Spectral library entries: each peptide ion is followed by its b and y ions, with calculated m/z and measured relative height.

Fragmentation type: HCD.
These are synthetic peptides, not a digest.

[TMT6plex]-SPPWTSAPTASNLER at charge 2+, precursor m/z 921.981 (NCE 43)
(175.119, 999) <y1>; (304.162, 110) <y2>; (317.202, 919) <b1>; (414.255, 80) <b2>
(417.246, 120) <y3>; (444.233, 70) <y8²⁺>; (523.267, 40) <y10²⁺>; (531.289, 90) <y4>
(618.321, 120) <y5>; (689.358, 120) <y6>; (697.387, 100) <b4>; (763.884, 20) <y14²⁺>
(790.405, 90) <y7>; (798.435, 80) <b5>; (885.467, 80) <b6>; (887.458, 440) <y8>
(956.504, 60) <b7>; (958.495, 150) <y9>; (1045.527, 220) <y10>; (1146.575, 220) <y11>
(1332.654, 70) <y12>; (1429.707, 70) <y13>; (1526.760, 40) <y14>

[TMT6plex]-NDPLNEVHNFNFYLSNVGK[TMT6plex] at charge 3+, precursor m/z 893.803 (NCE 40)
(344.213, 110) <b1>; (376.276, 320) <y1>; (433.297, 500) <y2>; (459.240, 999) <b2>
(532.366, 180) <y3>; (556.293, 170) <b3>; (574.799, 160) <b8²⁺>; (631.820, 150) <b9²⁺>
(646.409, 150) <y4>; (669.377, 270) <b4>; (705.354, 50) <b10²⁺>; (733.441, 330) <y5>
(762.376, 80) <b11²⁺>; (783.420, 310) <b5>; (835.910, 30) <b12²⁺>; (846.525, 210) <y6>
(912.462, 829) <b6>; (1009.588, 120) <y7>; (1011.531, 519) <b7>; (1148.590, 40) <b8>
(1156.656, 50) <y8>; (1270.699, 30) <y9>

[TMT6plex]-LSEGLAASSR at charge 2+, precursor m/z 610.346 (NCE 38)
(175.119, 999) <y1>; (246.132, 20) <y5²⁺>; (262.151, 170) <y2>; (343.254, 859) <b1>
(349.183, 130) <y3>; (420.220, 140) <y4>; (430.286, 280) <b2>; (491.257, 150) <y5>
(559.329, 340) <b3>; (604.341, 70) <y6>; (616.350, 589) <b4>; (661.363, 549) <y7>
(729.434, 579) <b5>; (790.405, 150) <y8>; (800.472, 529) <b6>; (871.509, 280) <b7>
(877.437, 629) <y9>; (958.541, 120) <b8>

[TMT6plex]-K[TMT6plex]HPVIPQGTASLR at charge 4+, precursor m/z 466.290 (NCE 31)
(175.119, 40) <y1>; (274.518, 10) <b3³⁺>; (288.203, 10) <y2>; (294.218, 10) <b1²⁺>
(307.541, 70) <b4³⁺>; (345.236, 40) <b5³⁺>; (362.747, 380) <b2²⁺>; (375.235, 70) <y3>
(411.274, 110) <b3²⁺>; (415.230, 140) <y8²⁺>; (446.272, 130) <y4>; (460.808, 999) <b4²⁺>
(517.350, 849) <b5²⁺>; (547.320, 70) <y5>; (587.428, 20) <b1>; (604.341, 410) <y6>
(629.905, 30) <b7²⁺>; (658.416, 30) <b8²⁺>; (724.487, 30) <b2>; (732.400, 120) <y7>
(829.453, 190) <y8>

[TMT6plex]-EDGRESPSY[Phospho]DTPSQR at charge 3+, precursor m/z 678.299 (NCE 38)
(175.119, 470) <y1>; (244.135, 30) <y4²⁺>; (303.178, 100) <y2>; (344.185, 210) <b4²⁺>
(359.213, 80) <b1>; (390.210, 60) <y3>; (408.706, 240) <b5²⁺>; (452.222, 609) <b6²⁺>
(474.240, 619) <b2>; (487.262, 440) <y4>; (500.749, 40) <b7²⁺>; (531.261, 50) <b3>
(544.265, 210) <b8²⁺>; (565.729, 280) <y9²⁺>; (588.310, 999) <y5>; (665.779, 90) <b9²⁺>
(703.337, 130) <y6>; (723.293, 949) <b10²⁺>; (751.817, 80) <y12²⁺>; (773.817, 250) <b11²⁺>
(780.328, 350) <y13²⁺>; (816.405, 30) <b5>; (822.343, 40) <b12²⁺>; (837.841, 50) <y14²⁺>
(865.859, 70) <b13²⁺>; (903.437, 30) <b6>; (929.888, 120) <b14²⁺>; (946.367, 60) <y7>
(1033.399, 90) <y8>; (1130.451, 330) <y9>; (1217.483, 70) <y10>

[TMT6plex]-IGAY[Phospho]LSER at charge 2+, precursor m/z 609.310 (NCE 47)
(175.119, 999) <y1>; (304.162, 170) <y2>; (343.254, 300) <b1>; (391.194, 150) <y3>
(400.276, 290) <b2>; (471.313, 649) <b3>; (504.278, 80) <y4>; (714.343, 280) <b4>
(747.307, 10) <y5>; (818.344, 20) <y6>; (827.427, 40) <b5>; (875.366, 120) <y7>

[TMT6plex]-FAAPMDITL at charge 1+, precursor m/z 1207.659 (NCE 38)
(233.150, 30) <y2>; (377.239, 639) <b1>; (448.276, 999) <b2>; (519.313, 599) <b3>
(616.366, 30) <b4>; (689.354, 10) <y6>; (747.406, 30) <b5>; (862.433, 340) <b6>
(975.517, 20) <b7>

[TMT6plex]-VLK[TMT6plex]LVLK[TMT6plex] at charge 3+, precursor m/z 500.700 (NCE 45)
(329.239, 999) <b1>; (376.276, 869) <y1>; (400.294, 569) <b3²⁺>; (442.323, 529) <b2>
(456.836, 509) <b4²⁺>; (489.360, 849) <y2>; (506.370, 260) <b5²⁺>; (529.889, 130) <y5²⁺>
(562.912, 70) <b6²⁺>; (586.431, 260) <y6²⁺>; (588.428, 480) <y3>; (701.512, 470) <y4>
(799.581, 130) <b3>; (912.665, 60) <b4>

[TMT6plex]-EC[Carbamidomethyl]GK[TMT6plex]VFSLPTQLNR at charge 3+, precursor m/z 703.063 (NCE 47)
(175.119, 999) <y1>; (289.162, 160) <y2>; (359.213, 549) <b1>; (402.246, 150) <y3>
(467.265, 490) <b4²⁺>; (516.799, 450) <b5²⁺>; (519.243, 230) <b2>; (530.305, 110) <y4>
(590.333, 480) <b6²⁺>; (631.352, 90) <y5>; (633.849, 669) <b7²⁺>; (690.391, 220) <b8²⁺>
(728.405, 509) <y6>; (841.489, 90) <y7>; (928.521, 160) <y8>; (933.523, 70) <b4>
(1075.589, 120) <y9>; (1174.658, 60) <y10>

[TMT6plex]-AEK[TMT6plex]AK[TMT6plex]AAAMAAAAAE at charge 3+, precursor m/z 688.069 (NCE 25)
(148.060, 768) <y1>; (219.098, 922) <y2>; (290.135, 307) <y3>; (361.172, 154) <y4>
(679.442, 231) <b7²⁺>; (714.961, 154) <b8²⁺>; (780.481, 154) <b9²⁺>; (816.000, 231) <b10²⁺>
(816.979, 154) <y13²⁺>; (851.518, 461) <b11²⁺>; (887.037, 845) <b12²⁺>; (922.555, 999) <b13²⁺>
(958.074, 231) <b14²⁺>

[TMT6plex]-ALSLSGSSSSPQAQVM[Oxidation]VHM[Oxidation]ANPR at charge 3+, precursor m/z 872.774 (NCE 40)
(175.119, 420) <y1>; (229.130, 40) <y4²⁺>; (272.172, 320) <y2>; (301.207, 629) <b1>
(371.177, 80) <y6²⁺>; (386.215, 100) <y3>; (414.291, 370) <b2>; (457.252, 220) <y4>
(501.323, 999) <b3>; (614.407, 500) <b4>; (701.440, 450) <b5>; (741.346, 80) <y6>
(758.461, 320) <b6>; (845.493, 320) <b7>; (932.525, 250) <b8>; (1019.557, 210) <b9>
(1106.589, 320) <b10>; (1221.601, 100) <b22²⁺>

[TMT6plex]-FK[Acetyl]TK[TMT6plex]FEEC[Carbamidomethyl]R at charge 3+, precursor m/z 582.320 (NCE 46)
(175.119, 579) <y1>; (274.176, 20) <b2²⁺>; (324.700, 30) <b3²⁺>; (335.150, 999) <y2>
(377.239, 280) <b1>; (464.192, 240) <y3>; (503.328, 270) <b4²⁺>; (547.344, 290) <b2>
(576.863, 70) <b5²⁺>; (593.235, 90) <y4>; (599.808, 30) <y7²⁺>; (641.384, 130) <b6²⁺>
(648.392, 150) <b3>; (684.861, 40) <y8²⁺>; (705.905, 30) <b7²⁺>; (740.303, 110) <y5>
(1198.609, 20) <y7>

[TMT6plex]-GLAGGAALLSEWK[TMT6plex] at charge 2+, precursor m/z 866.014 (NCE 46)
(287.192, 999) <b1>; (376.276, 450) <y1>; (400.276, 639) <b2>; (471.313, 340) <b3>
(528.334, 240) <b4>; (562.355, 260) <y2>; (585.356, 490) <b5>; (656.393, 679) <b6>
(691.398, 50) <y3>; (727.430, 599) <b7>; (778.430, 90) <y4>; (840.514, 220) <b8>
(891.514, 30) <y5>; (953.598, 50) <b9>; (1004.598, 10) <y6>; (1040.630, 20) <b10>